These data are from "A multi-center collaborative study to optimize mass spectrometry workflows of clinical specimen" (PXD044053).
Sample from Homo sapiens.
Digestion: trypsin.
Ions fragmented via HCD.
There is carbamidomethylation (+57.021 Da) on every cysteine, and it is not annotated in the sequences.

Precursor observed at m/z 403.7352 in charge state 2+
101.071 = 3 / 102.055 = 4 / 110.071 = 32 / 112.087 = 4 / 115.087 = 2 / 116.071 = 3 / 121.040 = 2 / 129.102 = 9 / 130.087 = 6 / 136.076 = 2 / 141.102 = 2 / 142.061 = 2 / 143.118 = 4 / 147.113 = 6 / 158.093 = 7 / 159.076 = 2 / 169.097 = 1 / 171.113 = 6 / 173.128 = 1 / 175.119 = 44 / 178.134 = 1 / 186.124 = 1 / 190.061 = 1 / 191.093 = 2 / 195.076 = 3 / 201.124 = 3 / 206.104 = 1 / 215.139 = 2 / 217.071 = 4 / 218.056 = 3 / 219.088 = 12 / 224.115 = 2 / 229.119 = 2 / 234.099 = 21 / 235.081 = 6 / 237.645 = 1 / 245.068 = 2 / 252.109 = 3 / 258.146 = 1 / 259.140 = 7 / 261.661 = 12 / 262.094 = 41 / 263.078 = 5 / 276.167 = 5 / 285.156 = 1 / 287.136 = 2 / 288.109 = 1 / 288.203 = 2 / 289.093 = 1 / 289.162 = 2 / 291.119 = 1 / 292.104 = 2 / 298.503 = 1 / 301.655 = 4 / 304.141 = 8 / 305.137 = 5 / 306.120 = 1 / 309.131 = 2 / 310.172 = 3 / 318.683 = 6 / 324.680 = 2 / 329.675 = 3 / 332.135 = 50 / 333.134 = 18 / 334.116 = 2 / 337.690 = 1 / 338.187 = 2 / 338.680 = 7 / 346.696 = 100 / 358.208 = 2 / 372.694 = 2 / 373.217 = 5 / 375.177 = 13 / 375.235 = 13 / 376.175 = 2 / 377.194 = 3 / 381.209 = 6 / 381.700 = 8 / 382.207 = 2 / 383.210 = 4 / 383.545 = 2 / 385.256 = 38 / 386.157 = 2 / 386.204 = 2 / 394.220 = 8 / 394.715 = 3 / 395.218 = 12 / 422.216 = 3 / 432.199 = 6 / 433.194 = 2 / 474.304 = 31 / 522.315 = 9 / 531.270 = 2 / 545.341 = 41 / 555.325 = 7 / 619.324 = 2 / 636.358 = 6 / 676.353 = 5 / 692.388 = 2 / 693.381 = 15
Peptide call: LGNHPIR 99%
Monoisotopic mass: 805.4559 Da
From protein: Complement C1r subcomponent (C1R, P00736)
Organism: Homo sapiens
Measured neutral mass: 805.456 Da
Residues whose order the peaks leave open: none
Explained peaks:
- 110.071: immonium H
- 112.087: immonium R-NH3
- 143.118: a2
- 158.093: y1-NH3
- 171.113: b2
- 175.119: y1
- 261.661: y4^2
- 285.156: b3
- 288.203: y2
- 309.131: int GNH
- 310.172: y5-NH3^2
- 318.683: y5^2
- 338.680: y6-NH3^2
- 385.256: y3
- 394.220: a4
- 395.218: parent-NH3^2
- 422.216: b4
- 522.315: y4
- 636.358: y5
- 676.353: y6-NH3
- 693.381: y6